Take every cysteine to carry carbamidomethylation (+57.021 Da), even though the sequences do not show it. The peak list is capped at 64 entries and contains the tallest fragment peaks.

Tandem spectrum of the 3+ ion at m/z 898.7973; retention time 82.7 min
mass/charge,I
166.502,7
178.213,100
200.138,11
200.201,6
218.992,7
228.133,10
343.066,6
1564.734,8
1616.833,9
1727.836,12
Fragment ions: [(1564.73, "y(13)"), (1727.84, "y(14)"), (228.13, "b(2)"), (200.14, "a(2)")]
Proposed sequence: NLLANQTLVYSQDLGEMTK[GG]LNSK
Assignment confidence: 50%
Alternative assignments: NLLANQTLVYSQDLGEMTKLNSK[GG], probability 5%
Observed mass: 2693.370 Da

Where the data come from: Organism of origin: Homo sapiens. Recorded for this sample: strain: HEK293T; material: cells; genotype: mysterin RING finger mutant (H4014N) overexpression; extract: K-ε-GG ubiquitin remnant peptide enrichment. The digestion used trypsin. Fragmentation by HCD; spectra measured on Orbitrap Fusion Lumos.